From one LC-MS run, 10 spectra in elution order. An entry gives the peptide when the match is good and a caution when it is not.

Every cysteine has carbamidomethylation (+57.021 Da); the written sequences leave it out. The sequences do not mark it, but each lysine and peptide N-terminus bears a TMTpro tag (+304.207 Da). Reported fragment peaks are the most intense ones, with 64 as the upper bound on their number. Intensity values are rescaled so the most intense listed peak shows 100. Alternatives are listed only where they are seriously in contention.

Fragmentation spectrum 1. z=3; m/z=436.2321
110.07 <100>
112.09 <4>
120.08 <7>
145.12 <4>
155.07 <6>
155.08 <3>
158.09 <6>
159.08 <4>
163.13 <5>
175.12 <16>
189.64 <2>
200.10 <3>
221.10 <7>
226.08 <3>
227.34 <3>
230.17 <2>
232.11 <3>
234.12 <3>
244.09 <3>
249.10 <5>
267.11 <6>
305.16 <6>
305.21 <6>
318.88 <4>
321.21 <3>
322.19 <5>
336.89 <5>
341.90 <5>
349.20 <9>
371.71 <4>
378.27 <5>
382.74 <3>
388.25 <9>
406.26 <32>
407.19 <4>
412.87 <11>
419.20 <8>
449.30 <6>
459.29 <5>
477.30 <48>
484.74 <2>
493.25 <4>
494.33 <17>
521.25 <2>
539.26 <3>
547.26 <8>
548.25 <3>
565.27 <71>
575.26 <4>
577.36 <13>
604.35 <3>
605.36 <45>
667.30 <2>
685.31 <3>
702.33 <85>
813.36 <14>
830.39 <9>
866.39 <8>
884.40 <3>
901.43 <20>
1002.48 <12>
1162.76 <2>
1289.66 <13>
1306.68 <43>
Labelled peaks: 110.07 -> imm H; 112.09 -> imm R-NH3; 120.08 -> imm F; 158.09 -> y1-NH3; 175.12 -> y1; 200.10 -> internal AQ; 226.08 -> internal EN-H2O; 244.09 -> internal EN; 249.10 -> internal HE-H2O; 267.11 -> internal HE; 305.16 -> y2-NH3; 305.21 -> tag ion; 322.19 -> y2; 371.71 -> b4++; 378.27 -> a1; 406.26 -> b1; 407.19 -> y6-NH3++; 419.20 -> y3-NH3; 449.30 -> a2; 459.29 -> b2-H2O; 477.30 -> b2; 484.74 -> b6-NH3++; 493.25 -> b6++; 547.26 -> y4-H2O; 548.25 -> y4-NH3; 565.27 -> y4; 577.36 -> a3; 605.36 -> b3; 685.31 -> y5-NH3; 702.33 -> y5; 813.36 -> y6-NH3; 830.39 -> y6; 884.40 -> y7-NH3; 901.43 -> y7; 1306.68 -> precursor
Likeliest peptide: TAQHENFR (confidence 99%)
Mods: only the fixed ones
Calculated monoisotopic mass: 1305.6750 Da
Intensity explained: 79%
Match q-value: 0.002
Species: Rattus norvegicus
Residues whose order the peaks leave open: E5-N6

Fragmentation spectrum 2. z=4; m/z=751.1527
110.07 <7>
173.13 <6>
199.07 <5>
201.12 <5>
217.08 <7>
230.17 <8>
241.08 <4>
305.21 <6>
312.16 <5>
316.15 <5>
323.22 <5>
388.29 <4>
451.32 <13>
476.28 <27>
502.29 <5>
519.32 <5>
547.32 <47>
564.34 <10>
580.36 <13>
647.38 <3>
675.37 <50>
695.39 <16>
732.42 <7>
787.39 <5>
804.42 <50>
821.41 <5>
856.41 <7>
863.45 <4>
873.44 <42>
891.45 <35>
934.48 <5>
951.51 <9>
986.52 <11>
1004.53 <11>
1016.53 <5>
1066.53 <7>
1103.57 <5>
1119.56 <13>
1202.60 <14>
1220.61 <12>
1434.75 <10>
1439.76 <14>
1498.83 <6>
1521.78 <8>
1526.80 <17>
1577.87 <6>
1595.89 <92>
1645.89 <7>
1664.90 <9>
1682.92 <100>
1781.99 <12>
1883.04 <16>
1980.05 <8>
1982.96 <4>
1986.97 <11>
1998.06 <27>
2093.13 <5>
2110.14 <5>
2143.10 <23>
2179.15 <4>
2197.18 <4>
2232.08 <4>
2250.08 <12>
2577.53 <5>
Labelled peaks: 173.13 -> internal SL-CO; 199.07 -> internal ES-H2O; 201.12 -> internal SL; 217.08 -> internal ES; 305.21 -> tag ion; 316.15 -> internal SLD; 451.32 -> y1; 476.28 -> b2; 519.32 -> a3; 547.32 -> b3; 580.36 -> y2; 647.38 -> a4; 675.37 -> b4; 695.39 -> y3; 732.42 -> internal SPKN(deam); 787.39 -> b5-NH3; 804.42 -> b5; 863.45 -> a6; 873.44 -> b6-H2O; 891.45 -> b6; 934.48 -> y5-NH3; 951.51 -> y5; 986.52 -> b7-H2O; 1004.53 -> b7; 1016.53 -> internal PKN(deam)QQD; 1066.53 -> y6; 1119.56 -> b8; 1202.60 -> b9-H2O; 1220.61 -> b9; 1498.83 -> y7; 1577.87 -> y8-H2O; 1595.89 -> y8; 1664.90 -> y9-H2O; 1682.92 -> y9; 1781.99 -> y10; 1883.04 -> y11; 1980.05 -> y12-H2O; 1998.06 -> y12; 2093.13 -> y13-H2O; 2179.15 -> b15
Likeliest peptide: GNAQESLDTVSPKN(deam)QQDEK (confidence 99%)
Mods: deamidation on N14
Calculated monoisotopic mass: 3000.5822 Da
Intensity explained: 79%
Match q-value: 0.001
Species: Rattus norvegicus
Residues whose order the peaks leave open: G1-N2

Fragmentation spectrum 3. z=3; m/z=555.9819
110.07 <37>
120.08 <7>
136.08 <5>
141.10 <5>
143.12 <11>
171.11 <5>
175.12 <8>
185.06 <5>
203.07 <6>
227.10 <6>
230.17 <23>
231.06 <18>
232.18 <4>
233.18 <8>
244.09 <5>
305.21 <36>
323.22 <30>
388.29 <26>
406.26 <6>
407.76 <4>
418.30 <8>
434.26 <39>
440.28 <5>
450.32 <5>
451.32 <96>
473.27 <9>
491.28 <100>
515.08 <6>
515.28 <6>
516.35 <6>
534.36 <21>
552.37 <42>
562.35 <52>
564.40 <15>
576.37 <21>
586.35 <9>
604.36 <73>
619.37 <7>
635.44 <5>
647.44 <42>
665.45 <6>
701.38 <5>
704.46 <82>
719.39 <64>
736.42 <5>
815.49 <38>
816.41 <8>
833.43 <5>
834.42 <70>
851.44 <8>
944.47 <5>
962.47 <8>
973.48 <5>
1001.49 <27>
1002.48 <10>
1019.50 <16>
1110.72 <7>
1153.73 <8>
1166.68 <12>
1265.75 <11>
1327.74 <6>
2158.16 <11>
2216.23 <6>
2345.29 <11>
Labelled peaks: 143.12 -> internal GL-CO; 171.11 -> internal GL; 203.07 -> internal DD-CO; 231.06 -> internal DD; 244.09 -> internal DQ; 305.21 -> tag ion; 406.26 -> a1; 407.76 -> y5-H2O++; 434.26 -> b1; 451.32 -> y1; 473.27 -> b2-H2O; 491.28 -> b2; 516.35 -> y2-H2O; 534.36 -> y2; 576.37 -> a3; 586.35 -> b3-H2O; 604.36 -> b3; 647.44 -> y3; 701.38 -> b4-H2O; 704.46 -> y4; 719.39 -> b4; 815.49 -> y5-NH3; 816.41 -> b5-H2O; 834.42 -> b5; 944.47 -> b6-H2O; 962.47 -> b6; 1001.49 -> b7-H2O; 1002.48 -> b7-NH3; 1019.50 -> b7
Likeliest peptide: EGLDDQGLT(-h2o)K (confidence 85%)
Mods: dehydration on T9
Calculated monoisotopic mass: 1664.9230 Da
Intensity explained: 67%
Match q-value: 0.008
Species: Rattus norvegicus
Residues whose order the peaks leave open: none

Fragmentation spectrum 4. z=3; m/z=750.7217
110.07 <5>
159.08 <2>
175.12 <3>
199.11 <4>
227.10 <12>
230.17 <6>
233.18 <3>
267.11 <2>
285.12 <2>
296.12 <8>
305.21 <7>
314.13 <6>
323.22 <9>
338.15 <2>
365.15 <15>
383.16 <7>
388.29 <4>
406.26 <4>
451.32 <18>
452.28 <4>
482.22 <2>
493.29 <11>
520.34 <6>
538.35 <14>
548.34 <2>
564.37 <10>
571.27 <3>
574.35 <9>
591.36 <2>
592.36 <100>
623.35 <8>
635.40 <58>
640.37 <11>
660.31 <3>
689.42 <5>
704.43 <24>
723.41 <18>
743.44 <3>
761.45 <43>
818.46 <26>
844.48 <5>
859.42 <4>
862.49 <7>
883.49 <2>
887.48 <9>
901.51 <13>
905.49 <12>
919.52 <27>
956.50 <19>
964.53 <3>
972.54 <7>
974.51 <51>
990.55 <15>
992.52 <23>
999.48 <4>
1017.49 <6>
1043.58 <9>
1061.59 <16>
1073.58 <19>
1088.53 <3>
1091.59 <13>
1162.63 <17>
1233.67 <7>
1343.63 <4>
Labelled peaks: 159.08 -> internal GT; 199.11 -> internal PE-CO; 227.10 -> internal PE; 296.12 -> internal PES-H2O; 305.21 -> tag ion; 314.13 -> internal PES; 406.26 -> b1; 451.32 -> y1; 493.29 -> b2; 520.34 -> y2-H2O; 538.35 -> y2; 564.37 -> a3; 571.27 -> internal PESSVA; 574.35 -> b3-H2O; 592.36 -> b3; 635.40 -> y3; 689.42 -> b4; 704.43 -> y4-H3PO4; 761.45 -> y5-H3PO4; 818.46 -> b5; 859.42 -> y5; 862.49 -> y6-H3PO4; 887.48 -> b6-H2O; 905.49 -> b6; 919.52 -> y7-H3PO4; 964.53 -> a7; 974.51 -> b7-H2O; 990.55 -> y8-H3PO4; 992.52 -> b7; 999.48 -> y7-H2O; 1017.49 -> y7; 1061.59 -> y9-H3PO4; 1073.58 -> b8-H2O; 1088.53 -> y8; 1091.59 -> b8; 1162.63 -> b9; 1233.67 -> b10
Likeliest peptide: TSVPESSVAAGTGS(ph)PSK (confidence 99%)
Mods: phosphorylation on S14
Calculated monoisotopic mass: 2249.1438 Da
Intensity explained: 78%
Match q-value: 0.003
Species: Rattus norvegicus
Residues whose order the peaks leave open: G11-T12, G13-S14

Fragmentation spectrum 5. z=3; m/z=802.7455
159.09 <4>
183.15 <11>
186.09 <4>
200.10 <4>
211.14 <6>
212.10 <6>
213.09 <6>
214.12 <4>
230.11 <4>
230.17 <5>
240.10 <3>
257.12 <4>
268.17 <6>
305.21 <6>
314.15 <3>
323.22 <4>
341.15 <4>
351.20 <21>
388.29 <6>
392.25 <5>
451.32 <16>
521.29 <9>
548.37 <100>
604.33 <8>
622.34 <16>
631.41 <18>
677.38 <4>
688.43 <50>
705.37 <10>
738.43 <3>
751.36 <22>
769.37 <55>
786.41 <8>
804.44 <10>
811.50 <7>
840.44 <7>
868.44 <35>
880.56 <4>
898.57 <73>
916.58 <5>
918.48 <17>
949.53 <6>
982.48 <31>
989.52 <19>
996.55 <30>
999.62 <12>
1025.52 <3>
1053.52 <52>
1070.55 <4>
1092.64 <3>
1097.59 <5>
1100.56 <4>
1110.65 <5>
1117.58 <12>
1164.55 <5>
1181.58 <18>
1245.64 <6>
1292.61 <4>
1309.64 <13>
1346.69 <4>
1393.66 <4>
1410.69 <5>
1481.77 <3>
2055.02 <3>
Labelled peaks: 183.15 -> internal PL-CO; 186.09 -> internal NA; 200.10 -> internal AQ; 211.14 -> internal PL; 212.10 -> internal QT-H2O; 214.12 -> internal VN; 230.11 -> internal QT; 257.12 -> internal QQ; 268.17 -> internal PLG; 305.21 -> tag ion; 314.15 -> internal NAQ; 392.25 -> b1; 451.32 -> y1; 521.29 -> b2; 548.37 -> y2; 604.33 -> b3-H2O; 622.34 -> b3; 631.41 -> y3-H3PO4; 688.43 -> y4-H3PO4; 705.37 -> b4-CH4SO; 751.36 -> b4-H2O; 769.37 -> b4; 786.41 -> y4; 804.44 -> b5-CH4SO; 840.44 -> a5; 868.44 -> b5; 898.57 -> y6-H3PO4; 918.48 -> b6-CH4SO; 982.48 -> b6; 989.52 -> b7-CH4SO; 996.55 -> y6; 999.62 -> y7-H3PO4; 1025.52 -> a7; 1053.52 -> b7; 1097.59 -> y7; 1117.58 -> b8-CH4SO; 1164.55 -> b8-NH3; 1181.58 -> b8; 1245.64 -> b9-CH4SO; 1292.61 -> b9-NH3; 1309.64 -> b9; 1346.69 -> b10-CH4SO; 1393.66 -> b10-NH3; 1410.69 -> b10
Likeliest peptide: SETM(ox)VNAQQTPLGT(ph)PK (confidence 99%)
Mods: oxidation on M4 and phosphorylation on T14
Calculated monoisotopic mass: 2405.2159 Da
Intensity explained: 88%
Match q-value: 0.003
Species: Rattus norvegicus
Residues whose order the peaks leave open: P11-L12, G13-T14

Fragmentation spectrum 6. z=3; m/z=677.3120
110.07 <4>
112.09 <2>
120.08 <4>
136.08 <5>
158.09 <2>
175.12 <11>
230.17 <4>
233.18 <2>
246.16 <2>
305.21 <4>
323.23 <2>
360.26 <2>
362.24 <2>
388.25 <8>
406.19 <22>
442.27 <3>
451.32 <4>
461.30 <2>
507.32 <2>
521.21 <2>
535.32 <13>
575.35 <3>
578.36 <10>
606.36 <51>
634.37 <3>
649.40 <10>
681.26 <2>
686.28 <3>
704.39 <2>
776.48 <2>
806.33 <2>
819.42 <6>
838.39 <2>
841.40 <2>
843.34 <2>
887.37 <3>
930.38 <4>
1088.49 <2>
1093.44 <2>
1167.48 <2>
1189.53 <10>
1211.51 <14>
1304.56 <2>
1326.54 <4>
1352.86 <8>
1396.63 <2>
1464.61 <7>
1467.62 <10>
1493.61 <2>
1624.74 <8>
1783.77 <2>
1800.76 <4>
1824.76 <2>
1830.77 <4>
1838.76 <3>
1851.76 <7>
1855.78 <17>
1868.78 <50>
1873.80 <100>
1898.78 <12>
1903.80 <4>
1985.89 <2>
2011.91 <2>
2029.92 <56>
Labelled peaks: 112.09 -> imm R-NH3; 120.08 -> imm F; 136.08 -> imm Y; 158.09 -> y1-NH3; 175.12 -> y1; 246.16 -> y2; 305.21 -> tag ion; 362.24 -> b1; 406.19 -> y3; 461.30 -> b2; 521.21 -> y4; 575.35 -> b3; 704.39 -> b4; 838.39 -> y7; 841.40 -> b5; 1088.49 -> y9; 1189.53 -> y10; 1326.54 -> y11; 1396.63 -> b10; 1624.74 -> b12; 2029.92 -> precursor
Likeliest peptide: GVNEDTYSGFLDCAR and a sodium ion in place of a proton (+21.982 Da), position not fixed by the fragments (confidence 90%)
Species: Rattus norvegicus

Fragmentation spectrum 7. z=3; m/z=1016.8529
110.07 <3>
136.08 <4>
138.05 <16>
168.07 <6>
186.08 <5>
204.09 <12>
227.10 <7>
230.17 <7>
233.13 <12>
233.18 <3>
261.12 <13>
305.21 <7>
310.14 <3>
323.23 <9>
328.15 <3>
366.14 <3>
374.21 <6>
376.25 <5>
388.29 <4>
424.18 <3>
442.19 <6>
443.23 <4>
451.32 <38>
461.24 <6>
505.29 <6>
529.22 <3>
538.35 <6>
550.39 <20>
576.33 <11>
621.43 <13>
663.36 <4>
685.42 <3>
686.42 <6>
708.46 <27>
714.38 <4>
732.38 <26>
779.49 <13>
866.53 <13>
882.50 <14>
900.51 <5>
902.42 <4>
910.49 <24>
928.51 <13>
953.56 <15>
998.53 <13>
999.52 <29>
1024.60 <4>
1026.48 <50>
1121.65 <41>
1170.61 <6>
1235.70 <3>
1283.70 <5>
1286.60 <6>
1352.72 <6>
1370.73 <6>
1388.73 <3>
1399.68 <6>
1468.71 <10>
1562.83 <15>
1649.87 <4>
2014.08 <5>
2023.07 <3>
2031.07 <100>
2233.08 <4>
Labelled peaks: 136.08 -> imm Y; 227.10 -> internal PE; 233.13 -> internal PY-CO; 261.12 -> internal PY; 305.21 -> tag ion; 310.14 -> internal PET-H2O; 328.15 -> internal PET; 374.21 -> internal PYL; 376.25 -> b1; 442.19 -> internal PETN; 451.32 -> y1; 461.24 -> internal PYLS; 505.29 -> b2; 550.39 -> y2; 576.33 -> b3; 621.43 -> y3; 663.36 -> b4; 708.46 -> y4; 732.38 -> b5-H3PO4; 779.49 -> y5; 866.53 -> y6; 928.51 -> b7-H3PO4; 953.56 -> y7; 1024.60 -> y8; 1026.48 -> b7; 1121.65 -> y9; 1235.70 -> y10; 1286.60 -> b9; 1388.73 -> b11-H3PO4; 1399.68 -> b10; 1468.71 -> b11-H2O; 1562.83 -> y13; 1649.87 -> y14; 2023.07 -> y17
Likeliest peptide: AEASS(ph)PVPYLSPETNPASSASAVK (confidence 98%)
Mods: phosphorylation on S5
Calculated monoisotopic mass: 3047.5350 Da
Intensity explained: 57%
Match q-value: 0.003
Species: Rattus norvegicus
Residues whose order the peaks leave open: S5-V7, P8-Y9, P12-T14

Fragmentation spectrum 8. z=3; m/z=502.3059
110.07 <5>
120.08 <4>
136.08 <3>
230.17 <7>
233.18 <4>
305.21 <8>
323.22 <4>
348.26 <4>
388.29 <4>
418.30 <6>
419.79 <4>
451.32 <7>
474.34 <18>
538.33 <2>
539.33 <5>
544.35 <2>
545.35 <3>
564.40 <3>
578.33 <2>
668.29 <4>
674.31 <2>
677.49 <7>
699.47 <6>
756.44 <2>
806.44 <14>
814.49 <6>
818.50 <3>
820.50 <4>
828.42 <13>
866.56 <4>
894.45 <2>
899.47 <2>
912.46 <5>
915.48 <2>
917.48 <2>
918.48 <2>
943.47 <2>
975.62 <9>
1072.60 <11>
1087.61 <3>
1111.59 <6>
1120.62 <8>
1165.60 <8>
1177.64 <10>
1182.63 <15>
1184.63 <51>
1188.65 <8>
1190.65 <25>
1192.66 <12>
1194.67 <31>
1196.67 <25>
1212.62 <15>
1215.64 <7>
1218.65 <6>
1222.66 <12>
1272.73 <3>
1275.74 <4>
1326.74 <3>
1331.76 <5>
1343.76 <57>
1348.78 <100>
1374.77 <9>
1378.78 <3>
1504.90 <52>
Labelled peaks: 305.21 -> tag ion; 418.30 -> b1; 451.32 -> y1; 564.40 -> y2; 578.33 -> b2; 677.49 -> y3; 828.42 -> b4; 1087.61 -> y6; 1504.90 -> precursor
Likeliest peptide: ICLDILK, carrying a sodium ion in place of a proton (+21.982 Da) at an undetermined site (confidence 35%)

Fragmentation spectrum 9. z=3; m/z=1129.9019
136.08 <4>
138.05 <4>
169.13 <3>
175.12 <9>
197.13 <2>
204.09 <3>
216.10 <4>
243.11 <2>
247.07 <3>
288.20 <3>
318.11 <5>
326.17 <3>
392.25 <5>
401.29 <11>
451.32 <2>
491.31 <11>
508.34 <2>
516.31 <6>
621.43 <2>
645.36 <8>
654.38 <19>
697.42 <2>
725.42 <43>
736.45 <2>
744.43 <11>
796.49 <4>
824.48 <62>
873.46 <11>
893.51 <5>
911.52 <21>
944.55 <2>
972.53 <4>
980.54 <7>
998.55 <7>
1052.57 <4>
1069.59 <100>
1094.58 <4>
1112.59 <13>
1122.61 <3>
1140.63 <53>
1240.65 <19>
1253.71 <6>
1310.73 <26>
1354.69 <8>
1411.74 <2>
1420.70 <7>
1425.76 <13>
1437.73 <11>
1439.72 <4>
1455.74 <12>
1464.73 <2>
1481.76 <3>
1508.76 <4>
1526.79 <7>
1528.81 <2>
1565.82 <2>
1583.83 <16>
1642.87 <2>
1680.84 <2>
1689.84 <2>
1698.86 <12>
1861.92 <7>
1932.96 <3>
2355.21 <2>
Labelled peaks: 136.08 -> imm Y; 169.13 -> internal PV-CO; 175.12 -> y1; 197.13 -> internal PV; 216.10 -> internal NT; 243.11 -> internal NQ; 288.20 -> y2; 326.17 -> internal PVE; 392.25 -> b1; 401.29 -> y3; 491.31 -> b2; 516.31 -> y4; 645.36 -> y5; 654.38 -> b3; 697.42 -> a4; 725.42 -> b4; 744.43 -> y6; 796.49 -> a5; 824.48 -> b5; 873.46 -> y7; 893.51 -> b6-H2O; 911.52 -> b6; 972.53 -> y8; 980.54 -> b7-H2O; 998.55 -> b7; 1052.57 -> y9-NH3; 1069.59 -> y9; 1094.58 -> b8-H2O; 1112.59 -> b8; 1122.61 -> y10-H2O; 1140.63 -> y10; 1240.65 -> b9; 1253.71 -> y11; 1310.73 -> y12; 1354.69 -> b10; 1425.76 -> y13; 1437.73 -> b11-H2O; 1455.74 -> b11; 1508.76 -> b12-H2O; 1526.79 -> b12; 1565.82 -> y15-H2O; 1583.83 -> y15; 1680.84 -> y16-H2O; 1689.84 -> b13; 1698.86 -> y16; 1932.96 -> y18
Likeliest peptide: SVYAVSSNQNTAYN(deam)GTDGLAPVEVEDLLR (confidence 90%)
Mods: deamidation on N14
Calculated monoisotopic mass: 3386.6802 Da
Intensity explained: 91%
Species: Rattus norvegicus
Residues whose order the peaks leave open: G15-T16

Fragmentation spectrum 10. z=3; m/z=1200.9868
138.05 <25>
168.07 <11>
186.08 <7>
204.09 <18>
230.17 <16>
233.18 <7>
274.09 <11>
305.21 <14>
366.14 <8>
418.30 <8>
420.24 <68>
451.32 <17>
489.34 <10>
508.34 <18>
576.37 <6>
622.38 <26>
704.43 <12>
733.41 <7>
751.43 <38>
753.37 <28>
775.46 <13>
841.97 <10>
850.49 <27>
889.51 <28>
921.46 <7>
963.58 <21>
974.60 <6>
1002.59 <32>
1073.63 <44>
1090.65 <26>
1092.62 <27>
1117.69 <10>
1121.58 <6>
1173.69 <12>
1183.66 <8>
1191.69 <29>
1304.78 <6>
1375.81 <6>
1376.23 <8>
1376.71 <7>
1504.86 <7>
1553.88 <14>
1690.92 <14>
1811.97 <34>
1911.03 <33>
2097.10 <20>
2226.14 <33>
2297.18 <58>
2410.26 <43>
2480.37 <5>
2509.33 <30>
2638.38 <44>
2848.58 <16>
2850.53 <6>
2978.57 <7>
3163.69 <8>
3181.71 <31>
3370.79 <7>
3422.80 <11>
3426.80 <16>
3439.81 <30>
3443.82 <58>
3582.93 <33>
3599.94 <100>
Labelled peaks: 305.21 -> tag ion; 420.24 -> b1; 451.32 -> y1; 508.34 -> y2; 622.38 -> y3; 733.41 -> y4-H2O; 751.43 -> y4; 753.37 -> b4; 841.97 -> b10++; 850.49 -> y5; 921.46 -> b6; 963.58 -> y6; 1092.62 -> y7; 1121.58 -> b8; 1173.69 -> y8-H2O; 1191.69 -> y8; 1304.78 -> y9; 1375.81 -> y10; 1376.23 -> b20++; 1504.86 -> y11; 1553.88 -> b9; 1690.92 -> y13; 1811.97 -> b11; 1911.03 -> b12; 2097.10 -> b14; 2226.14 -> b15; 2297.18 -> b16; 2410.26 -> b17; 2480.37 -> y17; 2509.33 -> b18; 2638.38 -> b19; 2848.58 -> y21; 2850.53 -> b21; 3163.69 -> y24-H2O; 3181.71 -> y24
Likeliest peptide: N(deam)GFEPASLKEEVGEEAIVELVENGK (confidence 99%)
Mods: deamidation on N1
Calculated monoisotopic mass: 3599.9392 Da
Intensity explained: 57%
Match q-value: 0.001
Species: Rattus norvegicus
Residues whose order the peaks leave open: G2-E4, P5-A6, S7-L8, G13-E14

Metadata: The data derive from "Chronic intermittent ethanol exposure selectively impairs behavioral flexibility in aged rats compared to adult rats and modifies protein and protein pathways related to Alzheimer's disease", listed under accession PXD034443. This one is from Rattus norvegicus. Enzyme: trypsin. These spectra were measured on Q Exactive HF.